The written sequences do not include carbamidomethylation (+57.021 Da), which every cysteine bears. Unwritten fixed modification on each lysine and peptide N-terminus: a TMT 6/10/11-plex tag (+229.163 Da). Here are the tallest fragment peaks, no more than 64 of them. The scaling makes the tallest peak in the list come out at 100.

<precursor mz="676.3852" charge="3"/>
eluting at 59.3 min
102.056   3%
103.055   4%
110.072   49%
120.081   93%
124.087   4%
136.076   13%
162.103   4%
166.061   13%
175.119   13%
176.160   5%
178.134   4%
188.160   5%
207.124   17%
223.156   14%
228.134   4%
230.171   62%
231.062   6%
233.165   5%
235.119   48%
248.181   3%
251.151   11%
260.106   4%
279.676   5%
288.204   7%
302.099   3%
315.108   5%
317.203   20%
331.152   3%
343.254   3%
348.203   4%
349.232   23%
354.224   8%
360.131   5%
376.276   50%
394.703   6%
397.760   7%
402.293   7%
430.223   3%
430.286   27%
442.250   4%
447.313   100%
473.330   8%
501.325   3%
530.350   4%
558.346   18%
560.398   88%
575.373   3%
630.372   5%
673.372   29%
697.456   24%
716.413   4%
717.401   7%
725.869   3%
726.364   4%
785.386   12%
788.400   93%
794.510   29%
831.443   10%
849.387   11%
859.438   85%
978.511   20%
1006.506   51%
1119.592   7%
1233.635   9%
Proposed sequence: SIQDDAFINPHLAK (99%)
Modifications: only the fixed ones
Calculated mass: 2026.1253 Da
Mass error: +4.2 ppm
Matched intensity: 85%
Bond coverage: 13 of 13
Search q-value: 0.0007
Protein's organism: Mus musculus
Cleavage: one end was not made by the enzyme
Residues whose order the peaks leave open: none
Annotated peaks:
- 376.276: y1 +K
- 447.313: y2 +A
- 560.398: y3 +L
- 697.456: y4 +H
- 349.232: y4²⁺
- 794.510: y5 +P
- 397.760: y5²⁺
- 317.203: b1 +S
- 430.286: b2 +I
- 558.346: b3 +Q
- 673.372: b4 +D
- 788.400: b5 +D
- 859.438: b6 +A
- 1006.506: b7 +F
- 1119.592: b8 +I
- 1233.635: b9 +N
- 725.869: b11-NH3²⁺
- 402.293: a2
- 530.350: a3
- 831.443: a6
- 978.511: a7
- 207.124: int. PH-CO
- 223.156: int. HL-CO
- 228.134: int. IN
- 231.062: int. DD
- 235.119: int. PH
- 251.151: int. HL
- 302.099: int. DDA
- 348.203: int. PHL
- 110.072: H immonium
- 120.081: F immonium
- 230.171: intact tag
- 726.364: b11-NH3²⁺ 13C

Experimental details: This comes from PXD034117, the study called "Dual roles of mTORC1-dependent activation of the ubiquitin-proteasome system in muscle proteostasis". Sample from Mus musculus. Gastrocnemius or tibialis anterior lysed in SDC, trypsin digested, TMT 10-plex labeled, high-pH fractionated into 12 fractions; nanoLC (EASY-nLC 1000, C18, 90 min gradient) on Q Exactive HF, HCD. Experimental condition: material: skeletal muscle. The proteins had been digested by trypsin. The mass spectrometer was Q Exactive HF.